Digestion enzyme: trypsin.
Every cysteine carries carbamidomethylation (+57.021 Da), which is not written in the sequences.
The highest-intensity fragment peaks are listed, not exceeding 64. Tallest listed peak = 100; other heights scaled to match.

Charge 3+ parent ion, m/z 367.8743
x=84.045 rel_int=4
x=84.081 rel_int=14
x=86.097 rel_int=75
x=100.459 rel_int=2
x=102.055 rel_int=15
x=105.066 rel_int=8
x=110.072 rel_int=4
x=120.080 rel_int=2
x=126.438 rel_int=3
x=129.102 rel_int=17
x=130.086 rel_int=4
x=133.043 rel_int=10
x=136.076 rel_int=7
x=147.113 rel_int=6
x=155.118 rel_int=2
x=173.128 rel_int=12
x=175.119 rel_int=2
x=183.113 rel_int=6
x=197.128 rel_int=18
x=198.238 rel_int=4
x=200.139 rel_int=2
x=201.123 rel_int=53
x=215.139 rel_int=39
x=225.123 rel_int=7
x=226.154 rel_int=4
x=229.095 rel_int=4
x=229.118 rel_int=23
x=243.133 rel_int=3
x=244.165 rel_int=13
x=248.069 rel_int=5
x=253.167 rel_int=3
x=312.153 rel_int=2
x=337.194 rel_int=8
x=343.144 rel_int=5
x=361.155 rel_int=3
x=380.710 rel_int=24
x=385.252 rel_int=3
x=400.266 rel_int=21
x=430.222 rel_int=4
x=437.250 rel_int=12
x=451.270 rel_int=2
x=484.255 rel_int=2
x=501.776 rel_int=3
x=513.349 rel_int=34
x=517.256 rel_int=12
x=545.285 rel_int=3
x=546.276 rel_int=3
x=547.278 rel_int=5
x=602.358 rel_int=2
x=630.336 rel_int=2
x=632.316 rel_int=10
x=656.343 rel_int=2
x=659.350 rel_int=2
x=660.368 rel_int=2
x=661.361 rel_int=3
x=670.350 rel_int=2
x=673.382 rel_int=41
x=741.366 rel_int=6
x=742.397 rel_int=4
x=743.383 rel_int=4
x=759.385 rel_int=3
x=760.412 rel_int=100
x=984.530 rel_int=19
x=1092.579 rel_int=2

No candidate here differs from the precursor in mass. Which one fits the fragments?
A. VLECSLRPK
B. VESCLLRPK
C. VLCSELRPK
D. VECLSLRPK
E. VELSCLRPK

Candidate E: VELSCLRPK. The b and y ions that match come to 7 for A, 7 for B, 5 for C, 7 for D and 11 for E.

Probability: 0.99
Matched peaks:
mz,ion
84.045,immonium E-H2O
84.081,immonium K-NH3
86.097,immonium L/I
102.055,immonium E
129.102,y1-H2O
130.086,y1-NH3
133.043,immonium C(cam)
147.113,y1
201.123,a2
215.139,internal EL-CO
225.123,internal EL-H2O
226.154,y2-H2O
229.118,b2
243.133,internal EL
244.165,y2
248.069,internal SC
337.194,y5(2+)
343.144,internal LSC-H2O
361.155,internal LSC
380.710,y6(2+)
400.266,y3
430.222,internal CLR
437.250,y7(2+)
501.776,y8(2+)
513.349,y4
517.256,internal SCLR
673.382,y5
742.397,y6-H2O
743.383,y6-NH3
760.412,y6
984.530,y8-H2O